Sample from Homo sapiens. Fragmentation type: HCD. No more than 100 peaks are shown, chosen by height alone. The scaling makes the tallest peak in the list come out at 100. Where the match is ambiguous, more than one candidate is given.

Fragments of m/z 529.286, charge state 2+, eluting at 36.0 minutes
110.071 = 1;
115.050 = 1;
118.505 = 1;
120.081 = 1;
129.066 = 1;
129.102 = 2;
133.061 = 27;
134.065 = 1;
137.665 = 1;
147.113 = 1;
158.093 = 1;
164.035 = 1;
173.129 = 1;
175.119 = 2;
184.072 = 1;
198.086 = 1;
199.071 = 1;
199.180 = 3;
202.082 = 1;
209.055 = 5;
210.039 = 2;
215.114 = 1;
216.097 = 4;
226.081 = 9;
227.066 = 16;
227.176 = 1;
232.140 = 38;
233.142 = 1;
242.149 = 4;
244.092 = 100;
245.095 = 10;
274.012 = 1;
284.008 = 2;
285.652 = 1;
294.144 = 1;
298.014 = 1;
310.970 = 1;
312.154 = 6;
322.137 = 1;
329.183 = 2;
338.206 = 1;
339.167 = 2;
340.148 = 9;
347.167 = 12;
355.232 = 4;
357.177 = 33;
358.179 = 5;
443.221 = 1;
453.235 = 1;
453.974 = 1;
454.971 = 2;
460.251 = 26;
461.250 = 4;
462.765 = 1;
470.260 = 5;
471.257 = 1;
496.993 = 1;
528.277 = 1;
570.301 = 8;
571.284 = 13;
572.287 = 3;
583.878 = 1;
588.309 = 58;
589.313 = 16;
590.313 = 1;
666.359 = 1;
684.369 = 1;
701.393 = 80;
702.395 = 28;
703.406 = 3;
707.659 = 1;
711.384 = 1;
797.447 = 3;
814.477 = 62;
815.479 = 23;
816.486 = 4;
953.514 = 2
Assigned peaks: 175.119 -> y1 +R; 232.140 -> y2 +G; 347.167 -> y3 +D; 460.251 -> y4 +I; 588.309 -> y5 +Q; 701.393 -> y6 +L; 814.477 -> y7 +L; 244.092 -> b2 +DQ; 357.177 -> b3 +L; 470.260 -> b4 +L; 158.093 -> y1-NH3; 215.114 -> y2-NH3; 443.221 -> y4-NH3; 570.301 -> y5-H2O; 571.284 -> y5-NH3; 285.652 -> y5-H2O++; 684.369 -> y6-NH3; 797.447 -> y7-NH3; 462.765 -> y8-H2O++; 226.081 -> b2-H2O; 227.066 -> b2-NH3; 339.167 -> b3-H2O; 340.148 -> b3-NH3; 453.235 -> b4-NH3; 216.097 -> a2; 329.183 -> a3; 199.180 -> int(LL-CO); 227.176 -> int(LL); 242.149 -> int(QL); 355.232 -> int(QLL); 233.142 -> y2 isotope; 245.095 -> b2 isotope; 358.179 -> b3 isotope; 461.250 -> y4 isotope; 572.287 -> y5-NH3 isotope; 589.313 -> y5 isotope; 590.313 -> y5 2nd isotope; 702.395 -> y6 isotope; 815.479 -> y7 isotope; 816.486 -> y7 2nd isotope
Match: DQLLQIDGR
Estimated confidence: secure
Close rivals: none close
Mods: none; Elemental formula: C44H76N14O16; Theoretical neutral mass: 1056.5564 Da; Backbone bonds with an ion: 7 of 8; Protein: Syntenin-2 (SDCBP2, Q9H190); Residues: 150-158; Organism: Homo sapiens